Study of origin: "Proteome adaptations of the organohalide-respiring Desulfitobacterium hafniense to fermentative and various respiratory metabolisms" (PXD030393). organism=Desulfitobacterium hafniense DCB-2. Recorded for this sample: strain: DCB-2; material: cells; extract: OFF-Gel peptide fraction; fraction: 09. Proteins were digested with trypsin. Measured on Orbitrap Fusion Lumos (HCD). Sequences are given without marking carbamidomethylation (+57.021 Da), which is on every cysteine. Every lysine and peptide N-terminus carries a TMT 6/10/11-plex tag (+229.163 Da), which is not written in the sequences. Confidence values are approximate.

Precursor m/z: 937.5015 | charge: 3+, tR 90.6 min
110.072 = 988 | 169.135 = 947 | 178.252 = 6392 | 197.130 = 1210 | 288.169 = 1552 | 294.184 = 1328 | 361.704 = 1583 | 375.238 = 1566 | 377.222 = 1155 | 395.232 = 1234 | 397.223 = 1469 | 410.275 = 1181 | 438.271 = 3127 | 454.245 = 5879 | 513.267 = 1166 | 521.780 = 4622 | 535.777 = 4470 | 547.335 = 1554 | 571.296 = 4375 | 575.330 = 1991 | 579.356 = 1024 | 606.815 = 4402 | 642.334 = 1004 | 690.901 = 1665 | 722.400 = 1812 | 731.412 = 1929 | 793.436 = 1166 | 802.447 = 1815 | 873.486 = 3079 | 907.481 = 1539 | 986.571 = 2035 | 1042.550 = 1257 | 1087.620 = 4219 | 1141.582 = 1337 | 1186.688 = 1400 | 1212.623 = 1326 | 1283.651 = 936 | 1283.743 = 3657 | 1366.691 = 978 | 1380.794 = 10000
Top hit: AHHFANYAAAM(+15.99)PPVTIAAGLGELSR 0.99
Monoisotopic mass: 2809.4537 Da; Precursor mass error: +10.3 ppm; Explained intensity: 85%; Protein match: Reductive dehalogenase (Dhaf_0713, B8FVZ1); Protein positions: 277-301; Observed mass: 2809.483 Da; Order not shown by the fragments: A1-H2, G19-E22, L23-R25
Fragment annotation: [(110.072, "Imm-H"), (169.135, "int. PV-CO"), (197.130, "int. PV"), (288.169, "b(3)++"), (294.184, "int. PPV"), (361.704, "b(4)++"), (375.238, "y(3)"), (395.232, "int. PPVT"), (397.223, "b(5)++"), (410.275, "a(2)"), (438.271, "b(2)"), (454.245, "b(6)++"), (535.777, "b(7)++"), (547.335, "a(3)"), (571.296, "b(8)++"), (575.330, "b(3)"), (579.356, "int. PPVTIA"), (606.815, "b(9)++"), (642.334, "b(10)++"), (690.901, "y(14)++"), (722.400, "b(4)"), (731.412, "y(7)"), (793.436, "b(5)"), (802.447, "y(8)"), (873.486, "y(9)"), (907.481, "b(6)"), (986.571, "y(10)"), (1087.620, "y(11)"), (1141.582, "b(8)"), (1186.688, "y(12)"), (1212.623, "b(9)"), (1283.651, "b(10)"), (1283.743, "y(13)"), (1366.691, "b(11)-CH4SO"), (1380.794, "y(14)")]